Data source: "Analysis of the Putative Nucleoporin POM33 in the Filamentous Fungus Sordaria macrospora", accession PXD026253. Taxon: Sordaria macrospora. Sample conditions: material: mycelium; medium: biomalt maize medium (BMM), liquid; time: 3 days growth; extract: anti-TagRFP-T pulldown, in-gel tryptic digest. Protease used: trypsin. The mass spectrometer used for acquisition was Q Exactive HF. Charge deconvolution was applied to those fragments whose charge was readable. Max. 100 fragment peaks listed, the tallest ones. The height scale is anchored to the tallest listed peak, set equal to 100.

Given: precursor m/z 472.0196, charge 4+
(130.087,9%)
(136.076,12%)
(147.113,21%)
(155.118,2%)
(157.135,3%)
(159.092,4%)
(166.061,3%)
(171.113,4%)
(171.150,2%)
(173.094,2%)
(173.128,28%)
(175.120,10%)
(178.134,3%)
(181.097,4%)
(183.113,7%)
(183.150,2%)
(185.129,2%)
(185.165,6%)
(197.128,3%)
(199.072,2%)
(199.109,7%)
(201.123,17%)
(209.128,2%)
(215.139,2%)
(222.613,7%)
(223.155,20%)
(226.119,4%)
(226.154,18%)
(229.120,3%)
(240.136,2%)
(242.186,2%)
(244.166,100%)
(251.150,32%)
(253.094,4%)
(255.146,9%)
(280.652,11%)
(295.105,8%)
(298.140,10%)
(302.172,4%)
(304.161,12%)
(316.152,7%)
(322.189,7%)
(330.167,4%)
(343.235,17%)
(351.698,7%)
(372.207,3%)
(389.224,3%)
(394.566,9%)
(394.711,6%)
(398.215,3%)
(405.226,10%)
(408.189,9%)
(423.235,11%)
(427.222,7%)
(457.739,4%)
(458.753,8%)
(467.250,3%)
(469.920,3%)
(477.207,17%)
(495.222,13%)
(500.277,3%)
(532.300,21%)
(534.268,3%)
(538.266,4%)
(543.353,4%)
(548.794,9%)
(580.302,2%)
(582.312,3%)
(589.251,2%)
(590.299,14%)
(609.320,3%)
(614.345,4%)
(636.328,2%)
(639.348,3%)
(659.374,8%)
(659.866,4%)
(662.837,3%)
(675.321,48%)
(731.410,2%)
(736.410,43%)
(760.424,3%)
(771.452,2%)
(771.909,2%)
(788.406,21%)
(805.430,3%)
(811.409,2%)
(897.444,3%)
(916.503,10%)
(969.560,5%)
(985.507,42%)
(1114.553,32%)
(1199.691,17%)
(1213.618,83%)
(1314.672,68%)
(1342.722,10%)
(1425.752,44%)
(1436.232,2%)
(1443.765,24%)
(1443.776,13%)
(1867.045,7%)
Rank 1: HLATHDIKPTLDTVVPK
Confidence: 99%
Modified residues: none
Molecular formula: C85H141N23O25
Monoisotopic mass: 1884.0469 Da
Intensity explained: 43%
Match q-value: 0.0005
Source protein: Major facilitator superfamily (MFS) profile domain-containing protein (SMACR_01480, A0A8S8ZND5)
Position in protein: 15-31
Species: Sordaria macrospora
Observed mass: 1884.049 Da
Residues the ladder does not order: H1-L2, P9-T10
Explained peaks:
130.087  y1-NH3
147.113  y1
223.155  a2
226.154  y2-H2O
244.166  y2
251.150  b2
280.652  b5++
298.140  internal DTV-H2O
316.152  internal DTV
322.189  b3
330.167  internal TLD
343.235  y3
372.207  b10+++
394.711  b7++
405.226  b4-H2O
423.235  b4
427.222  internal PTLD
458.753  b8++
543.353  y5
548.794  b10-H2O++
614.345  b11++
675.321  b6
771.452  y7
771.909  b14++
788.406  b7
916.503  b8
969.560  y9
1342.722  b12
1425.752  b13-H2O
1443.765  b13